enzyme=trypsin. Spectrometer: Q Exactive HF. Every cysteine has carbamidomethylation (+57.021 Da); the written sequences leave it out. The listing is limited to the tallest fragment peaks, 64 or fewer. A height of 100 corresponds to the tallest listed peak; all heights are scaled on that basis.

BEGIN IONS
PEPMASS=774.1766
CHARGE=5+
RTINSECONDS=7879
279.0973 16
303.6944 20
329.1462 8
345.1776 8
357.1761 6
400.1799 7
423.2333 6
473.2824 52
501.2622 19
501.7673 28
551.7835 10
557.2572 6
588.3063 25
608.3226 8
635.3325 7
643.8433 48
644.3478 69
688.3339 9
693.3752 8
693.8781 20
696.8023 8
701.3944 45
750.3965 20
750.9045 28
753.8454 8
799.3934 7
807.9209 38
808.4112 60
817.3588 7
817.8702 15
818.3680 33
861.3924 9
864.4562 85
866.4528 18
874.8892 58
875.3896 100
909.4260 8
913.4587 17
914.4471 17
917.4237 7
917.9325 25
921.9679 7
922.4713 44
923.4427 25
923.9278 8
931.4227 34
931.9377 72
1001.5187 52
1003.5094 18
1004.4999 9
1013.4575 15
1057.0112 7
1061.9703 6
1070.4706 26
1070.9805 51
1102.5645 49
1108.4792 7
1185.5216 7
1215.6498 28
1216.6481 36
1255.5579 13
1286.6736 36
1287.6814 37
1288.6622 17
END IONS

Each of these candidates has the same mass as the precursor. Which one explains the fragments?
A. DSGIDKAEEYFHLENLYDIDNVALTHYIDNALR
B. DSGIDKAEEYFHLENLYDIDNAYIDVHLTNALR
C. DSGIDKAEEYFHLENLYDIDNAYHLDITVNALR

Pick A, DSGIDKAEEYFHLENLYDIDNVALTHYIDNALR. Looking at matched b and y ions, we get 24 for A, 14 for B and 14 for C.

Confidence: 0.99
Fragment matches:
279.10,internal YD
329.15,internal DNV
357.18,internal LEN
400.18,b8-NH3^2+
423.23,internal ALTH
473.28,y4
501.26,y8^2+
551.78,y9^2+
588.31,y5
608.32,y10^2+
635.33,y11-NH3^2+
643.84,y11^2+
644.35,y11^2+ 13C
693.38,y12^2+
696.80,b12^2+
701.39,y6
750.40,y13^2+
750.90,y13^2+ 13C
799.39,y14-NH3^2+
807.92,y14^2+
817.87,b14^2+
864.46,y7
874.89,b15^2+
875.39,b15^2+ 13C
913.46,y16-NH3^2+
921.97,y16^2+
931.42,b16^2+
1001.52,y8
1003.51,y17^2+
1061.97,b18-NH3^2+
1070.47,b18^2+
1070.98,b18^2+ 13C
1102.56,y9
1108.48,b10
1215.65,y10
1216.65,y10 13C
1255.56,b11
1286.67,y11
1287.68,y11 13C